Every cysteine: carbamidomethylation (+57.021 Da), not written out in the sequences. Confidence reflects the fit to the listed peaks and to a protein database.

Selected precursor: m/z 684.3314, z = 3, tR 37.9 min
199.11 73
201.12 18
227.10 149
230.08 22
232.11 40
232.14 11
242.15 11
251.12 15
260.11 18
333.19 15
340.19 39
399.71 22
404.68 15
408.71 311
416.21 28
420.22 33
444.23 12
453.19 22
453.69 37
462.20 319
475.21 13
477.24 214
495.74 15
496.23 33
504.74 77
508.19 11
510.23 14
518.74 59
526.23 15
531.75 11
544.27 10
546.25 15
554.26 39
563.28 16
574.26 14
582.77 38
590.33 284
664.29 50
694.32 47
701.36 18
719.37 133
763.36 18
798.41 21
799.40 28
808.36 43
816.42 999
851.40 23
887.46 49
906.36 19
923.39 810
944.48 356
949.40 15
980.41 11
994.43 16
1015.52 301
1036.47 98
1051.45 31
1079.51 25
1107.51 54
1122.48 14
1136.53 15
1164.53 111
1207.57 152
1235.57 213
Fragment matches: 232.14: y2 +GR; 333.19: y3 +T; 420.22: y4 +S; 477.24: y5 +G; 590.33: y6 +L; 719.37: y7 +E; 816.42: y8 +P; 408.71: y8^2; 887.46: y9 +A; 444.23: y9^2; 944.48: y10 +G; 1015.52: y11 +A; 260.11: b2 +CV; 416.21: b3 +R; 563.28: b4 +F; 694.32: b5 +M; 808.36: b6 +N; 404.68: b6^2; 923.39: b7 +D; 462.20: b7^2; 1036.47: b8 +I; 518.74: b8^2; 1107.51: b9 +A; 554.26: b9^2; 1164.53: b10 +G; 582.77: b10^2; 1235.57: b11 +A; 701.36: y7-18; 798.41: y8-18; 799.40: y8-17; 399.71: y8-18^2; 546.25: b4-17; 906.36: b7-17; 453.19: b7-18^2; 453.69: b7-17^2; 510.23: b8-17^2; 574.26: b10-17^2; 232.11: a2; 1079.51: a9; 1136.53: a10; 1207.57: a11; 199.11: int. PE-28; 227.10: int. PE; 230.08: int. ND; 242.15: int. IAG; 340.19: int. PEL; 508.19: int. FMND
Best match: CVRFMNDIAGAPELGSTGR (prob. 99%)
Elemental formula: C85H139N27O28S2 | Theoretical neutral mass: 2049.9724 Da | Precursor mass error: -0.0 ppm | Cleavages seen: 16 of 18 | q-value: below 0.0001 | Source protein: NADH-ubiquinone oxidoreductase 78 kDa subunit, mitochondrial (CTHT_0005960, G0RYA1) | Protein's organism: Chaetomium thermophilum | Residues the ladder does not order: C1-V2, G18-R19

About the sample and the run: The sample was sourced from Thermochaetoides thermophila. Sample conditions: material: purified mitochondrial complex I. Enzyme used for proteolysis: trypsin. Tandem mass spectra were obtained on Orbitrap Fusion Lumos by means of HCD fragmentation.